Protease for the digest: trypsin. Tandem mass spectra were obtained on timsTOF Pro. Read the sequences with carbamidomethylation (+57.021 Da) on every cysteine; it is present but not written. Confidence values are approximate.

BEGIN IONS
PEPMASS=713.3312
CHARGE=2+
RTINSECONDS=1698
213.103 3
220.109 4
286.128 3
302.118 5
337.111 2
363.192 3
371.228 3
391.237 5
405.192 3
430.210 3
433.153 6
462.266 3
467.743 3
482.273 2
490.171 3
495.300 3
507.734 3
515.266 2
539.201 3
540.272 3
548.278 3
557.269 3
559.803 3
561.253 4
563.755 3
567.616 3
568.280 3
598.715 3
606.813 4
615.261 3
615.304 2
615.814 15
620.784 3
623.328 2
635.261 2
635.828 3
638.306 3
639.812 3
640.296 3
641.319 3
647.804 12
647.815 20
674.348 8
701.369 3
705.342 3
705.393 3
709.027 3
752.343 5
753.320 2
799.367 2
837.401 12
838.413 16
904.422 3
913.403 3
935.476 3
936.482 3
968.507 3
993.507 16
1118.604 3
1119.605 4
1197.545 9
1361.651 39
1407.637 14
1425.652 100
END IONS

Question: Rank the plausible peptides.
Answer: MPGM[Oxidation]GVYEEQIR 98%

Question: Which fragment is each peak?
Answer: 433.153 = b4+; 490.171 = b5+; 647.804 = y11++; 674.348 = y5+; 837.401 = y6+; 936.482 = y7+; 993.507 = y8+; 1197.545 = y10+

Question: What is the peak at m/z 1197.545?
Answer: Identity of m/z 1197.545: y10+ - the last 10 residues (GMGVYEEQIR), charge 1+.

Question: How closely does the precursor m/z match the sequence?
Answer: The m/z calculates to 713.3287, so the error is +3.5 ppm.

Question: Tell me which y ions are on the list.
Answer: y5, y6, y7, y8, y10 and y11.